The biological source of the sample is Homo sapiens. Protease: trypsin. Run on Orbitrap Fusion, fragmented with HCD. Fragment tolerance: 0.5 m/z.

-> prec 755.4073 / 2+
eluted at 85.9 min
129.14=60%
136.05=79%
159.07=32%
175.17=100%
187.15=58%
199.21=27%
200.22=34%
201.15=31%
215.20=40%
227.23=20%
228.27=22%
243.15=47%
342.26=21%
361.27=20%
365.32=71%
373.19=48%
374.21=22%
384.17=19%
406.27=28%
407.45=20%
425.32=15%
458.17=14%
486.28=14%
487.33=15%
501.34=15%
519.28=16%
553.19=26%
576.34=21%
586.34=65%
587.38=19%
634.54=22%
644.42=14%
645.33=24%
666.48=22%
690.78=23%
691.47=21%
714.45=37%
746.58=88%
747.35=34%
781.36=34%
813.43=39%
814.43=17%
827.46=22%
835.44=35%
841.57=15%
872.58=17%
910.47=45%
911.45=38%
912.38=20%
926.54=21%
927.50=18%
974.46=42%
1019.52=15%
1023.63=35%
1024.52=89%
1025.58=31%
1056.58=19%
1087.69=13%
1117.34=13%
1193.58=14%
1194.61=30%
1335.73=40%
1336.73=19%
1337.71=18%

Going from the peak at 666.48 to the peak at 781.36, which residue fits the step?
The difference is 114.88, which corresponds to aspartate (D), residue mass 115.03.

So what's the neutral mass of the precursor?
The calculation (m/z − 1.00728) × 2 returns 1508.800 Da.

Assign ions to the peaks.
175.17 = y1 +R | 361.27 = y3 +AD | 365.32 = y6^2 +VLR | 553.19 = y9^2 +LFD | 634.54 = y10^2 +Y | 243.15 = b2 +EL | 406.27 = b3 +Y | 519.28 = b4 +L | 666.48 = b5 +F | 781.36 = b6 +D | 1335.73 = b11 | 827.46 = y7-17 | 1087.69 = y9-17 | 501.34 = b4-18 | 215.20 = a2 | 746.58 = precursor-18^2 | 136.05 = imm Y | 1336.73 = b11 isotope

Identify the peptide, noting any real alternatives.
#1 ELYLFDVLRADR | near certain